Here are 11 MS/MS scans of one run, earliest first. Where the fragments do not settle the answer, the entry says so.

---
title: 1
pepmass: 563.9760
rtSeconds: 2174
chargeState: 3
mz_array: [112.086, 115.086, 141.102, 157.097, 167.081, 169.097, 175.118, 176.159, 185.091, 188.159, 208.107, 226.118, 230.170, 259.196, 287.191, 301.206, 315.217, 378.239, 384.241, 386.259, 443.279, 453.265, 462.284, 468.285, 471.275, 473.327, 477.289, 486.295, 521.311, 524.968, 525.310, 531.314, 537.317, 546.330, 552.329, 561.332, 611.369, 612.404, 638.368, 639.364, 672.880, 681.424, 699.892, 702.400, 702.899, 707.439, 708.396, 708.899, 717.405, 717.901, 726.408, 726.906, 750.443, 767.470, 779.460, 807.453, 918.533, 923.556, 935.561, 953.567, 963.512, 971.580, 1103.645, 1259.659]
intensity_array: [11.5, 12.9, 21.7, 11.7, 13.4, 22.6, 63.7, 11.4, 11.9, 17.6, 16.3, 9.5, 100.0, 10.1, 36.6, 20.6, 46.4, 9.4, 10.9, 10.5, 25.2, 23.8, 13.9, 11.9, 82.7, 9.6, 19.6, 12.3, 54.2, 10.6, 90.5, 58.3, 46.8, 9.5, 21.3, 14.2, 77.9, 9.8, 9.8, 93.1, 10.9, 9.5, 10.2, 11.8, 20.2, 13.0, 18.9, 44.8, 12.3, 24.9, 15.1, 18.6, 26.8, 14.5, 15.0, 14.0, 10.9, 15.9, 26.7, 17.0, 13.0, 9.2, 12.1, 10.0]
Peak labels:
112.086,immonium R-NH3
175.118,y1
230.170,whole tag
259.196,a1
287.191,b1
315.217,y3++
384.241,b2
443.279,a3
453.265,b3-H2O
471.275,b3
477.289,y7-H3PO4++
531.314,p-H3PO4+++
561.332,y9-H3PO4++
611.369,a5
612.404,y3-NH3
639.364,b5
779.460,a7
807.453,b7
953.567,y7-H3PO4
963.512,b9-H3PO4
Assignment: (tmt)-GPSPAPASS(ph)PK(tmt)R (confidence 0.80); or (tmt)-GPSPAPAS(ph)SPK(tmt)R (confidence 0.15)
Observed mass: 1688.906 Da

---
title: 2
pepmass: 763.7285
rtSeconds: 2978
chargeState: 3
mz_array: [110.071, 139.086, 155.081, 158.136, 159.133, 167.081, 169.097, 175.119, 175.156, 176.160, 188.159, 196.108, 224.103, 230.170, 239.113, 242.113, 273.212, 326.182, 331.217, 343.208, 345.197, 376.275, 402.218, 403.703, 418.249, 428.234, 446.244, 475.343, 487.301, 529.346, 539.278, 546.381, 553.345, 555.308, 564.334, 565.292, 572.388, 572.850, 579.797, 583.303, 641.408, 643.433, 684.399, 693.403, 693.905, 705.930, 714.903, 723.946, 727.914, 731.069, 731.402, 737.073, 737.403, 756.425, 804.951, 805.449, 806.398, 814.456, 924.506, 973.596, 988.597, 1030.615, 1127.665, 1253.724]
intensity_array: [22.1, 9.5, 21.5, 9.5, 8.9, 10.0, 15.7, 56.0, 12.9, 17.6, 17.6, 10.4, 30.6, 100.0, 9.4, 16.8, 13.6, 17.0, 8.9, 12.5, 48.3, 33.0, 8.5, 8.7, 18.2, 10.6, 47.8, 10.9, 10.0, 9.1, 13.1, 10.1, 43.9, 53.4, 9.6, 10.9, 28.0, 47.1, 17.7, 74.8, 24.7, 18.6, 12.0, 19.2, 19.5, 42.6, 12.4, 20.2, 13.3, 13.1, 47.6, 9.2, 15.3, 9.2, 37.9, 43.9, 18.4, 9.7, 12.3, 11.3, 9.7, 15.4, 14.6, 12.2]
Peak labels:
110.071,immonium H
155.081,internal PG
169.097,internal PA
175.119,y1
224.103,internal PGS-H2O
230.170,whole tag
239.113,internal TH
242.113,internal PGS
326.182,y3-NH3
343.208,y3
345.197,b1
403.703,b6-H3PO4++
418.249,a2
428.234,b2-H2O
446.244,b2
487.301,y9-NH3++
553.345,y5
555.308,a3
564.334,y11-NH3++
565.292,b3-H2O
572.850,y11++
583.303,b3
684.399,y14-H2O++
693.403,y14++
693.905,y14++ 13C
727.914,y15-H3PO4++
731.069,p-H3PO4+++
756.425,y16-H3PO4++
804.951,y17-H3PO4++
805.449,y17-H3PO4++ 13C
806.398,b6-H3PO4
973.596,y9-NH3
1030.615,y10-NH3
1127.665,y11-NH3
Assignment: (tmt)-DTHPGS(ph)PGSPGPALRPLPAR (confidence 0.90); or (tmt)-DTHPGSPGS(ph)PGPALRPLPAR (confidence 0.05)
Precursor mass error: +0.3 ppm; Bond coverage: 8 of 19; Observed mass: 2288.164 Da; Order taken from the database: P4-S6, P7-S9, P10-R15, P16-L17, P18-A19

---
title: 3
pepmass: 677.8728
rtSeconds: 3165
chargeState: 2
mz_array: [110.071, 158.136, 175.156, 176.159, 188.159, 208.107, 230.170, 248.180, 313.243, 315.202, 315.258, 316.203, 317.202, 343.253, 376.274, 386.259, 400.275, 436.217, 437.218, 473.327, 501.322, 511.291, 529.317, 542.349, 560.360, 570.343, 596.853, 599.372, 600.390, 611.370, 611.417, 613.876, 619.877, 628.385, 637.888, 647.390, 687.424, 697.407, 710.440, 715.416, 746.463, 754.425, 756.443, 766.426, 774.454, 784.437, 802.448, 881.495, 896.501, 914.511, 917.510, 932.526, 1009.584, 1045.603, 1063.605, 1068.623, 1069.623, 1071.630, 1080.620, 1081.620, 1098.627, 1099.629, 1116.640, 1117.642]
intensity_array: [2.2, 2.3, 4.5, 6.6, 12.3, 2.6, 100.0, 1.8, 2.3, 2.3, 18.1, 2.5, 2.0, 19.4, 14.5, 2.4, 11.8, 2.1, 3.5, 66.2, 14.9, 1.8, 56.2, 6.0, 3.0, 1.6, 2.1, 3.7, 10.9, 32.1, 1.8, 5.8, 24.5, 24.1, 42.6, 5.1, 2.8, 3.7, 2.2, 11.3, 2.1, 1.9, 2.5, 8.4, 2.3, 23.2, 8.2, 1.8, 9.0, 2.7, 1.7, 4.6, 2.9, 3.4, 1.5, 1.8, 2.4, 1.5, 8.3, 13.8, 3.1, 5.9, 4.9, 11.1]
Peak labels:
230.170,whole tag
315.258,a1
343.253,b1
376.274,y1
400.275,b2
473.327,y2
501.322,a3
529.317,b3
542.349,y3-H3PO4
600.390,a4
628.385,b4
687.424,a5
697.407,b5-H2O
715.416,b5
784.437,b6-H3PO4
881.495,b7-H3PO4
914.511,y7-H3PO4
Assignment: (tmt)-IGEVSS(ph)PK(tmt) (confidence 0.95)
Precursor mass error: -0.0 ppm; Bond coverage: 7 of 7; Observed mass: 1353.731 Da; Order taken from the database: none

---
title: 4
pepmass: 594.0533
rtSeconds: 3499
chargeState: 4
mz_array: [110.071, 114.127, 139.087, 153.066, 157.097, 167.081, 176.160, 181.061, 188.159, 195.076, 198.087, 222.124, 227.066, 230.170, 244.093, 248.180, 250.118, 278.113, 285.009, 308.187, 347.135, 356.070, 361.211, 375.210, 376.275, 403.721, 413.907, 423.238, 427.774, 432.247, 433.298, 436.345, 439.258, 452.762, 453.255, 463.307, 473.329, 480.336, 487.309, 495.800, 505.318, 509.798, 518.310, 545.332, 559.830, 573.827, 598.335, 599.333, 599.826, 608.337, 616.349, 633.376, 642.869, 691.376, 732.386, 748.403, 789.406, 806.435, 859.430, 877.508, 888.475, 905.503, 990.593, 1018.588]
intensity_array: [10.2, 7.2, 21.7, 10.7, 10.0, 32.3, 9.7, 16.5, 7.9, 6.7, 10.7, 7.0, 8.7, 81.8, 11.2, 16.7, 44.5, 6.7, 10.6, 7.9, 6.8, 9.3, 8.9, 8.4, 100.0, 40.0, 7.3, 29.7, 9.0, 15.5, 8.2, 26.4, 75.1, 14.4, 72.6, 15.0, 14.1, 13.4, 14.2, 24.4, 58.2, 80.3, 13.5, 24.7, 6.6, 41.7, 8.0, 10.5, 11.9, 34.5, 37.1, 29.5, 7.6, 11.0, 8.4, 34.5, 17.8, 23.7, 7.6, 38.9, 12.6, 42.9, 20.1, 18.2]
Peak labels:
157.097,internal GV
230.170,whole tag
244.093,internal QD
308.187,y3-H2O++
375.210,b4++
376.275,y1
403.721,b5++
453.255,b6++
487.309,y2-H2O
505.318,y2
509.798,b7++
573.827,b8++
608.337,b9-H3PO4++
616.349,y3-NH3
633.376,y3
732.386,b4-NH3
748.403,y4
789.406,b5-NH3
806.435,b5
859.430,y5-NH3
877.508,a6
888.475,b6-NH3
905.503,b6
990.593,a7
1018.588,b7
Assignment: (tmt)-RFSEGVLQS(ph)PSQDQEK(tmt) (confidence 0.98)
Precursor mass error: +2.6 ppm; Bond coverage: 9 of 15; Observed mass: 2372.184 Da; Order taken from the database: R1-E4, S9-Q12

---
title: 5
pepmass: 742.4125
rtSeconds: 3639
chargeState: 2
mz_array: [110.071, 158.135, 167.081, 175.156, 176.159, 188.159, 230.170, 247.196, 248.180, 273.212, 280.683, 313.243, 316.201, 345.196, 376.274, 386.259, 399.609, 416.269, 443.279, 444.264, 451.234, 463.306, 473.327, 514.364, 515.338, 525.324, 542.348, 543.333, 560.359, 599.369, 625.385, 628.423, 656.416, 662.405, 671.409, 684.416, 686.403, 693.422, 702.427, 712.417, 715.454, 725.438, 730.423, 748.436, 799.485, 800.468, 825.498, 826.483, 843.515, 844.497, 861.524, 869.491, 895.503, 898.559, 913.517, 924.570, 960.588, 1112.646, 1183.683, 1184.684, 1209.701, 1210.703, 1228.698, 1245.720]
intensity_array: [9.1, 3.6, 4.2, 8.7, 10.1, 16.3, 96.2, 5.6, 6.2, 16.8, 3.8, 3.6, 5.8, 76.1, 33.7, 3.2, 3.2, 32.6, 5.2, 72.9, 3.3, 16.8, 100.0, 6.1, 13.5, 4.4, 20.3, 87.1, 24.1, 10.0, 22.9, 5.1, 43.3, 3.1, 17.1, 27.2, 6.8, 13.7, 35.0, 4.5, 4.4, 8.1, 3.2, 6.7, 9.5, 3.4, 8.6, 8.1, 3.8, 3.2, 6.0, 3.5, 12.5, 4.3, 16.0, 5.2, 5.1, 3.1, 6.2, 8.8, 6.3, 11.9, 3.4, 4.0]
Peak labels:
230.170,whole tag
345.196,b1
376.274,y1
416.269,a2
444.264,b2
473.327,y2
515.338,a3
525.324,b3-H2O
542.348,y3-H3PO4
543.333,b3
628.423,a4
656.416,b4
693.422,p-H3PO4++
725.438,b5-H2O
730.423,y5-H3PO4
826.483,b6-H2O
843.515,y6-H3PO4
844.497,b6
913.517,b7-H3PO4
Assignment: (tmt)-DVVLSTS(ph)PK(tmt) (confidence 0.40); or (tmt)-DVVLST(ph)SPK(tmt) (confidence 0.30); or (tmt)-DVVLS(ph)TSPK(tmt) (confidence 0.25)
Observed mass: 1482.810 Da

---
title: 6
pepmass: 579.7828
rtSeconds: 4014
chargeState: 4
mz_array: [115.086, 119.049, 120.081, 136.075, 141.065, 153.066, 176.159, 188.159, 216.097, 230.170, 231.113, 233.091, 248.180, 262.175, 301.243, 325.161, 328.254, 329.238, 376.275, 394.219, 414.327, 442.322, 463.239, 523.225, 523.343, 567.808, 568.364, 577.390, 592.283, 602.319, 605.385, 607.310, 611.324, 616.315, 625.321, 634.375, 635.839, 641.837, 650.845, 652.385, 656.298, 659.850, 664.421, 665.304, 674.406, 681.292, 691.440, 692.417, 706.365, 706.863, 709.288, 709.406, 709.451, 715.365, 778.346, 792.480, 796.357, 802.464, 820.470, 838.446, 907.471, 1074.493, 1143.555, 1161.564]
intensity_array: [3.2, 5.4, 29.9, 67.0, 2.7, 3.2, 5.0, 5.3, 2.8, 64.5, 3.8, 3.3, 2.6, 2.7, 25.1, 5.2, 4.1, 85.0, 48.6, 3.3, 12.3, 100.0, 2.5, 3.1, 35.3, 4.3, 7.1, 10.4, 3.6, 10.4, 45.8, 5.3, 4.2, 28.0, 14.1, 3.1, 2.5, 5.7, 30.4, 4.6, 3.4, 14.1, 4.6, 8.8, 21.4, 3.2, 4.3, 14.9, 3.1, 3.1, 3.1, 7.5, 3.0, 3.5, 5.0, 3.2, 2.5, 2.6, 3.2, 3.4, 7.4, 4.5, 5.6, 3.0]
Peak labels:
120.081,immonium F
136.075,immonium Y
216.097,internal SQ
230.170,whole tag
262.175,y2++
301.243,a1
329.238,b1
376.275,y1
414.327,a2
442.322,b2
523.343,y2
567.808,y8-H3PO4++
577.390,a3
605.385,b3
634.375,y3-H2O
652.385,y3
664.421,a4
674.406,b4-H2O
692.417,b4
709.406,y4
792.480,a5
802.464,b5-H2O
820.470,b5
838.446,y5
907.471,y6-H3PO4
Assignment: (tmt)-VIYSQPS(ph)ARS(ph)EGEFK(tmt) (confidence 0.85); or (tmt)-VIYS(ph)QPSARS(ph)EGEFK(tmt) (confidence 0.10)
Precursor mass error: +0.7 ppm; Bond coverage: 10 of 14; Observed mass: 2315.102 Da; Order taken from the database: P6-S10

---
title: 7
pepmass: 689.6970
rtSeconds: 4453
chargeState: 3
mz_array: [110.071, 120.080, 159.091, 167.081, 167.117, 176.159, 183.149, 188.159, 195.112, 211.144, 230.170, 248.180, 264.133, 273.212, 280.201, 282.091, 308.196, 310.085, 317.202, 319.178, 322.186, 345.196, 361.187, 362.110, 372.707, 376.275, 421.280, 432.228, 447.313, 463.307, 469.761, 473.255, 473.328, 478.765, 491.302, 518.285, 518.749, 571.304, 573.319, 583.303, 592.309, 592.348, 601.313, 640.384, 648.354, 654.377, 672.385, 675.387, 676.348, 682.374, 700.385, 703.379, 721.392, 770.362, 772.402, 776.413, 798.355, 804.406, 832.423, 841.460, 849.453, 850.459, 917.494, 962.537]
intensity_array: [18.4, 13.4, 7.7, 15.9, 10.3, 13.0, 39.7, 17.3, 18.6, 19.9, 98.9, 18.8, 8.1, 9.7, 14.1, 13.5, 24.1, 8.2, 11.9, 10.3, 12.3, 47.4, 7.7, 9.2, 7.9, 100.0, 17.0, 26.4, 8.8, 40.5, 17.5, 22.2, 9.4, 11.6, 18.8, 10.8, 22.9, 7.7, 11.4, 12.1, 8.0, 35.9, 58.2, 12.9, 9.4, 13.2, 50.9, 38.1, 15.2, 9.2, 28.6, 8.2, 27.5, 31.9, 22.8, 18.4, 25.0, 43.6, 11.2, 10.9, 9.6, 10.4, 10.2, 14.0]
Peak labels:
230.170,whole tag
308.196,internal PPI
317.202,b1
376.275,y1
421.280,internal PPIL
473.255,b3-H3PO4
491.302,y2
592.348,y3
601.313,b4-H3PO4
682.374,internal PILQET
700.385,b5-H3PO4
703.379,y4-H2O
721.392,y4
770.362,a5
798.355,b5
832.423,y5-NH3
849.453,y5
850.459,y5 13C
962.537,y6
Assignment: (tmt)-SS(ph)SQVPPILQETDK(tmt) (confidence 0.90); or (tmt)-SSS(ph)QVPPILQETDK(tmt) (confidence 0.10)
Precursor mass error: -0.5 ppm; Bond coverage: 8 of 13; Observed mass: 2066.069 Da; Order taken from the database: S2-V5, P6-I8

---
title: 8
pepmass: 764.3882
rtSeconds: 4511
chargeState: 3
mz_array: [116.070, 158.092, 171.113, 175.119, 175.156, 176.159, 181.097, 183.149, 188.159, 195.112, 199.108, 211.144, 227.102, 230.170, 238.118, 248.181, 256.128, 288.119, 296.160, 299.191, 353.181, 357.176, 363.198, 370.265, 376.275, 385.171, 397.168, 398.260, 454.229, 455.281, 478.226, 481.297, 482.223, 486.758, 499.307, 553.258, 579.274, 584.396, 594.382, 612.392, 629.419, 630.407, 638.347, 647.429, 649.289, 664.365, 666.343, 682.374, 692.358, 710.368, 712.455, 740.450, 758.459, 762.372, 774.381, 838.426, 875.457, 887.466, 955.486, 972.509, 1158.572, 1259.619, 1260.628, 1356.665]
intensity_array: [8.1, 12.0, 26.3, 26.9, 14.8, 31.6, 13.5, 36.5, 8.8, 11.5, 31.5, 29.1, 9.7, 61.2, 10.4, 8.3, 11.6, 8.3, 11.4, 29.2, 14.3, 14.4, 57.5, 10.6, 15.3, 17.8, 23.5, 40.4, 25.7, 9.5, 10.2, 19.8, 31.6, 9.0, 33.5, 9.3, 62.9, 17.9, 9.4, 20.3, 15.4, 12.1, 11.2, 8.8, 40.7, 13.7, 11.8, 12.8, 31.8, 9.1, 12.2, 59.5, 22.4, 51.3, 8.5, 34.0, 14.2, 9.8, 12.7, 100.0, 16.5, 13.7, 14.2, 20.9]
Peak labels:
158.092,y1-NH3
171.113,internal LG
175.119,y1
181.097,internal PT-H2O
183.149,internal PL-CO
195.112,internal PP
199.108,internal PT
211.144,internal PL
227.102,internal EP
230.170,whole tag
238.118,internal PTG-H2O
256.128,internal PTG
288.119,internal TGE
296.160,internal PPT
353.181,internal PPTG
363.198,y3
385.171,internal PTGE
397.168,b1
398.260,b2-H3PO4
478.226,y4
482.223,internal PPTGE
486.758,y9++
499.307,b3-H3PO4
579.274,b3-H2O
612.392,b4-H3PO4
649.289,y6
682.374,a4
692.358,b4-H2O
710.368,b4
740.450,b5-H3PO4
762.372,y7
838.426,b5
875.457,y8
955.486,y9-NH3
972.509,y9
1158.572,y11
1259.619,y12
1260.628,y12 13C
1356.665,y13
Assignment: (tmt)-S(ph)VTIQPPTGEPLLGNDSTR (confidence 0.99)
Precursor mass error: +0.8 ppm; Bond coverage: 13 of 18; Observed mass: 2290.143 Da; Order taken from the database: V2-I4, G9-E10, G14-N15, S17-T18

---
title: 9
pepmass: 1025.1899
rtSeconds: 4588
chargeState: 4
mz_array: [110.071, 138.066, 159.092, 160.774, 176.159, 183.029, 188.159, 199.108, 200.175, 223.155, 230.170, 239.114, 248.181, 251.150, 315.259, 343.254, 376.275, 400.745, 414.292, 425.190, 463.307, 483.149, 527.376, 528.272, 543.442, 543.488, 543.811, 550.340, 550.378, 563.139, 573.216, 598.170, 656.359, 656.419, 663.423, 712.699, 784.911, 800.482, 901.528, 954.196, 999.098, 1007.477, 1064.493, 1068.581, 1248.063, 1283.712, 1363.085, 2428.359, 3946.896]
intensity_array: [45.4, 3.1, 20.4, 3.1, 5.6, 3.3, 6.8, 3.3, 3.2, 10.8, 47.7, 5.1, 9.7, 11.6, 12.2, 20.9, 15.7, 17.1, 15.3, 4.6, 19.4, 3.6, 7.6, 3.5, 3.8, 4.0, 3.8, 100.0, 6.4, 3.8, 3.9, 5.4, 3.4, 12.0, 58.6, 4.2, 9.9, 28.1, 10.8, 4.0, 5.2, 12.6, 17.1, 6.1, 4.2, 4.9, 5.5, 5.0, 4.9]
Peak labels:
110.071,immonium H
159.092,immonium W
223.155,y2-H2O++
230.170,whole tag
239.114,internal TH
251.150,internal HL
315.259,a1
343.254,b1
376.275,y1
400.745,y5++
414.292,b2
425.190,internal WTH
463.307,y2
527.376,b3
550.340,y3
656.359,b10++
656.419,b4
663.423,y4
784.911,b12++
800.482,y5
901.528,y6
1068.581,b8-NH3
Assignment: (tmt)-IALESEGRPEEQMES(ph)DNC(cam)S(ph)GGDDDWTHLSSK(tmt) (confidence 0.90)
Precursor mass error: +4.7 ppm; Bond coverage: 12 of 30; Observed mass: 4096.730 Da; Order taken from the database: S5-E10, E11-Q12, M13-W25

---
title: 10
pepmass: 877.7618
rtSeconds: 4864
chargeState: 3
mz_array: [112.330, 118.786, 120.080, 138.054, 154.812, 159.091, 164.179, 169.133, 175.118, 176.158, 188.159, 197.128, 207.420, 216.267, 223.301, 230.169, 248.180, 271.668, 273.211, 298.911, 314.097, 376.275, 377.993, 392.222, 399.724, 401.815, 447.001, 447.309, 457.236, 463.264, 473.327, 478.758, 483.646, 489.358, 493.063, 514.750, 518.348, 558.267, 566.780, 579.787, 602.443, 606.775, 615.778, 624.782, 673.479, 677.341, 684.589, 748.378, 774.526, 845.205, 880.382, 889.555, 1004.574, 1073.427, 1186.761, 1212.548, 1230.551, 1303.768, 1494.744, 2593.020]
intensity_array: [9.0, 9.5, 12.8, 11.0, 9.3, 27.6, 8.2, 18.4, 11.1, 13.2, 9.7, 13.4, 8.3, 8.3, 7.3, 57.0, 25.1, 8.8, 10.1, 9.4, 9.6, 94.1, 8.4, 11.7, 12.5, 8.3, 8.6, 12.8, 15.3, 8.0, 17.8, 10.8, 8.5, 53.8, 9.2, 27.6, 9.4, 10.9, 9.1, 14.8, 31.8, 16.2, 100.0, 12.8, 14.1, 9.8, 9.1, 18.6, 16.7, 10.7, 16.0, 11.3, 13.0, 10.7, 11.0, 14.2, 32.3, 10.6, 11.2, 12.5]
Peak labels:
159.091,immonium W
230.169,whole tag
376.275,y1
399.724,b6-H3PO4++
457.236,b7-H3PO4++
489.358,y2
514.750,b8-H3PO4++
558.267,b9-H3PO4++
602.443,y3
615.778,b10-H3PO4++
673.479,y4
774.526,y5
880.382,b14-H3PO4++
889.555,y6
1004.574,y7
1230.551,b10-H3PO4
Assignment: (tmt)-RGTGQS(ph)DDSDIWDDTALIK(tmt) (confidence 0.90); or (tmt)-RGT(ph)GQSDDSDIWDDTALIK(tmt) (confidence 0.10)
Precursor mass error: +0.2 ppm; Bond coverage: 7 of 18; Observed mass: 2630.264 Da; Order taken from the database: R1-W12

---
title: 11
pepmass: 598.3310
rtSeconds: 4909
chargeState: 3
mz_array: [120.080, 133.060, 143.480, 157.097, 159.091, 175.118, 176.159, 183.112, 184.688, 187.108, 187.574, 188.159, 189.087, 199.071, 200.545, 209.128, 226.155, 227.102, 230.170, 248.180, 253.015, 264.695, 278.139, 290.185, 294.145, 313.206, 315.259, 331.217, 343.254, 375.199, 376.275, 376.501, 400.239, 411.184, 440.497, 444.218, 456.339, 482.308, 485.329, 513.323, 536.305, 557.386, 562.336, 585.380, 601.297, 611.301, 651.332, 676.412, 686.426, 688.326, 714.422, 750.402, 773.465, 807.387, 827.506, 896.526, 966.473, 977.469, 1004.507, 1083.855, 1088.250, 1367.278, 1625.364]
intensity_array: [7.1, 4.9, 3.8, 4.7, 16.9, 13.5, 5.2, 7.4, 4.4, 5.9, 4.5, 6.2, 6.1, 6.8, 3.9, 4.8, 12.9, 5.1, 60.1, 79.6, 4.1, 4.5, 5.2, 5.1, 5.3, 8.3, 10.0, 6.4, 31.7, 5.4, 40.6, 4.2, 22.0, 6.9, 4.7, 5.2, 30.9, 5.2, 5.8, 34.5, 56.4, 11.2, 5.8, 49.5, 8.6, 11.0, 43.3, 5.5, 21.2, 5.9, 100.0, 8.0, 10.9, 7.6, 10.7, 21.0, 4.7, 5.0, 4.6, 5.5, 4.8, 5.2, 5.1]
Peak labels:
230.170,whole tag
315.259,a1
343.254,b1
376.275,y1
456.339,b2
536.305,y2
557.386,a3
585.380,b3
651.332,y3
686.426,a4
714.422,b4
750.402,y4
827.506,b5
896.526,b6-H2O
966.473,y6
Assignment: (tmt)-LIEEISEVDC(cam)K(tmt) (confidence 0.99)
Precursor mass error: +1.0 ppm; Bond coverage: 9 of 10; Observed mass: 1791.971 Da; Order taken from the database: S6-E7

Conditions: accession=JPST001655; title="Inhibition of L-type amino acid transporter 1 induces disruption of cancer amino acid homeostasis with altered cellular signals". Species: Homo sapiens. Experimental condition: material: biliary tract cancer cells; strain: KKU-100; time: 30 min; extract: Fe(III)-IMAC phosphopeptide enrichment. Digestion protease: trypsin. The experiment used Q Exactive as its mass spectrometer.